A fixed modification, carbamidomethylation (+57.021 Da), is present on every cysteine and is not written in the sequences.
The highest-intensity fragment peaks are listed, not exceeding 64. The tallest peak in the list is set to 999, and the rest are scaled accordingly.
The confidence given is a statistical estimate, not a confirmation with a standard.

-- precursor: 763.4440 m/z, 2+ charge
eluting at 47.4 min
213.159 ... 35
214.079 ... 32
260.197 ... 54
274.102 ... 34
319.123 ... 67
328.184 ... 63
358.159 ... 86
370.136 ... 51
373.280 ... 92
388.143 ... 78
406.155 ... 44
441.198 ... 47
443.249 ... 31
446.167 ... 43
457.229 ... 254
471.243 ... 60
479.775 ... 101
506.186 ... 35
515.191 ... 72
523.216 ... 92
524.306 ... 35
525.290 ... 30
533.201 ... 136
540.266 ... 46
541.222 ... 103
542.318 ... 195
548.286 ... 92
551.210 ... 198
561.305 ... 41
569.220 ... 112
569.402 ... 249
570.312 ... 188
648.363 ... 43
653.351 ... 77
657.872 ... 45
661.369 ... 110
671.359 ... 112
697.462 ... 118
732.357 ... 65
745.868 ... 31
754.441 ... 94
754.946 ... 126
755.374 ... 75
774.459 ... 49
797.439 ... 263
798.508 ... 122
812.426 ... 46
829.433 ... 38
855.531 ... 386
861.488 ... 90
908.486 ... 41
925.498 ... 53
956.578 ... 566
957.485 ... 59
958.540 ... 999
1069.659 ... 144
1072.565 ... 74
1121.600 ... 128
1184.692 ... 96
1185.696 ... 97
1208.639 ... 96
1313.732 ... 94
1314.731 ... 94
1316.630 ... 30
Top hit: VLEDLTGTQPVILK, high, 99%
Modified residues: none | Elemental formula: C69H120N16O22 | Calculated mass: 1524.8763 Da | Matched intensity: 48% | Protein: 50S ribosomal protein L5 (NEF87_003555, A0ABY6HV33) | Measured neutral mass: 1524.873 Da | Order not fixed by the main ion series: V1-L2, P10-V11, L13-K14
Annotated peaks: 956.578 is y9+, 855.531 is y8+, 457.229 is b4+, 569.402 is y5+, 542.318 is a5+, 570.312 is b5+, 1069.659 is y10+, 754.946 is precursor-H2O++ isotope, 798.508 is y7+, 697.462 is y6+, 671.359 is b6+, 1185.696 is y11+ isotope, 1184.692 is y11+, 1314.731 is y12+ isotope, 754.441 is precursor-H2O++, 1313.732 is y12+, 373.280 is y3+, 358.159 is int(LED), 653.351 is b6-H2O+, 471.243 is int(LEDL), 957.485 is b9+, 260.197 is y2+, 648.363 is y12-H2O++, 829.433 is b8+, 213.159 is b2+
Likely also present: SSGSSYPSLLQCLK [z=2] - 319.123 is b4+, 406.155 is b5+, 548.286 is y4+, 569.220 is b6+, 661.369 is y5+, 774.459 is y6+, 861.488 is y7+, 958.540 is y8+, 1121.600 is y9+, 1208.639 is y10+

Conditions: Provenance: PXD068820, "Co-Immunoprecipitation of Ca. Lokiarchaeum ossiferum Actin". organism=Candidatus Lokiarchaeum ossiferum. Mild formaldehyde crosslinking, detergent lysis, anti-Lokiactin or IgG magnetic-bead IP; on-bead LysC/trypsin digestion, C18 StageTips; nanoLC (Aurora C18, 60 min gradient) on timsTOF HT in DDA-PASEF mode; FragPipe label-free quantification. The proteins had been digested by trypsin. The mass spectrometer was timsTOF HT.